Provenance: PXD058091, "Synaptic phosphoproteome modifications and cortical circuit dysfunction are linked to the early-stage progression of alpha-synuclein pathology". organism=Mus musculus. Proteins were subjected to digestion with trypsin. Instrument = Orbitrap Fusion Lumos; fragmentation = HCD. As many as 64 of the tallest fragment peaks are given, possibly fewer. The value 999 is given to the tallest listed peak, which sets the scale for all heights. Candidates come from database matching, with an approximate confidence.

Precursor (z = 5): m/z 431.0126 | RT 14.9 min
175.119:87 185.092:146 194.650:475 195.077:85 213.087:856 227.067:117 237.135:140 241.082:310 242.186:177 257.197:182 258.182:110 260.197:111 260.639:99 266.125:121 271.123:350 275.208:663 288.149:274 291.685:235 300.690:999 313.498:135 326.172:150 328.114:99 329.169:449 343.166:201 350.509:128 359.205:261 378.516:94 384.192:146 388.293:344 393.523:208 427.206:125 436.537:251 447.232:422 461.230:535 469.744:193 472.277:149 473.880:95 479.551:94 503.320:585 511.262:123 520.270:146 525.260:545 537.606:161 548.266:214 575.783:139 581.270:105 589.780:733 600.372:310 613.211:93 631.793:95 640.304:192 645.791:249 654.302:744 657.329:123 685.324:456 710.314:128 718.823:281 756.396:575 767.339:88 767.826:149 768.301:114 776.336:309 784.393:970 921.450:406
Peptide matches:
1. MRPYHVHQEEEDPDIKK - 99%
Modifications: none | Molecular formula: C93H143N27O30S | Theoretical neutral mass: 2150.0215 Da | Precursor error: +2.4 ppm | Protein: Ras-specific guanine nucleotide-releasing factor 2 (Rasgrf2, P70392) | Taxon: Mus musculus | Measured neutral mass: 2150.027 Da | Residues whose order the peaks leave open: M1-R2, P3-Y4
Interpreted peaks: DP-CO internal = 185.092, y3^2 = 194.650, DP internal = 213.087, HV internal = 237.135, IK internal = 242.186, y2-H2O = 257.197, y2-NH3 = 258.182, b4-NH3^2 = 266.125, b2-NH3 = 271.123, y2 = 275.208, b2 = 288.149, y5-H2O^2 = 291.685, y5^2 = 300.690, PDI internal = 326.172, DPD internal = 328.114, b5^2 = 343.166, b8^3 = 350.509, y3 = 388.293, b9^3 = 393.523, b10^3 = 436.537, b7^2 = 461.230, b11^3 = 479.551, y4 = 503.320, a4 = 520.270, b8^2 = 525.260, b4 = 548.266, b9-NH3^2 = 581.270, b9^2 = 589.780, y5 = 600.372, b10-NH3^2 = 645.791, b10^2 = 654.302, a5 = 657.329, b5 = 685.324, b11-NH3^2 = 710.314, b11^2 = 718.823, a6 = 756.396, b12-H2O^2 = 767.339, b12-NH3^2 = 767.826, b12^2 = 776.336, b6 = 784.393, b7 = 921.450